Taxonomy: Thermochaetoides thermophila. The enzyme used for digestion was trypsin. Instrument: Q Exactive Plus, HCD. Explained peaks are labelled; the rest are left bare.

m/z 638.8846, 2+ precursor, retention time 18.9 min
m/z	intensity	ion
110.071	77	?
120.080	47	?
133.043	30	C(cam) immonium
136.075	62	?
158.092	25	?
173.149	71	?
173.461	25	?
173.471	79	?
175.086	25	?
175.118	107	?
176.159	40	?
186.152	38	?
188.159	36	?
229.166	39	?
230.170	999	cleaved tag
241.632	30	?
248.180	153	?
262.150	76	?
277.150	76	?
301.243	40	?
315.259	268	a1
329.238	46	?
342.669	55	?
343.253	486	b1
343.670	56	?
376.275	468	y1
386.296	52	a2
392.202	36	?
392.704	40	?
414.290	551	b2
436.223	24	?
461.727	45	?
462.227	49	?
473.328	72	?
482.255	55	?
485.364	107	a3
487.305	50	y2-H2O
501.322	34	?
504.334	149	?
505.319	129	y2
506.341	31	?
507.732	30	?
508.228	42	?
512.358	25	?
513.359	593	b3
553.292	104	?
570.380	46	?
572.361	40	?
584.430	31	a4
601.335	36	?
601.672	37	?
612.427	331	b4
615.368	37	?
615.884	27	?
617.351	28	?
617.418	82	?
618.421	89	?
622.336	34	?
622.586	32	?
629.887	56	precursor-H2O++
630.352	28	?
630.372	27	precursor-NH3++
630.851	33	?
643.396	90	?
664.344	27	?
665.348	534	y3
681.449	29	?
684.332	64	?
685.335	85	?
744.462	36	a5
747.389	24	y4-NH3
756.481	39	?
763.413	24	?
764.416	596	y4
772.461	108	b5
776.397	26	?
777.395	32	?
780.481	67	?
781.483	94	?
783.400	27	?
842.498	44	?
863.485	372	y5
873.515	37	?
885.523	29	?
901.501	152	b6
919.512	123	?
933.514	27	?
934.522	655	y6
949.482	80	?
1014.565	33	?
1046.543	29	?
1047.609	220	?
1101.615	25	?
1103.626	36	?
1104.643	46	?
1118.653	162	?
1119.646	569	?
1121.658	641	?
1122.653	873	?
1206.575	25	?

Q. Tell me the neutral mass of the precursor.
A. 1275.755 Da, from (m/z − 1.00728) × 2.

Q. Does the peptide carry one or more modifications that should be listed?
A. Yes, it bears a TMT 6/10/11-plex tag on the N-terminus, carbamidomethylation on C5 and a TMT 6/10/11-plex tag on K7.

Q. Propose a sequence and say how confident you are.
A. [TMT6plex]-LAVVC[Carbamidomethyl]EK[TMT6plex] [99%]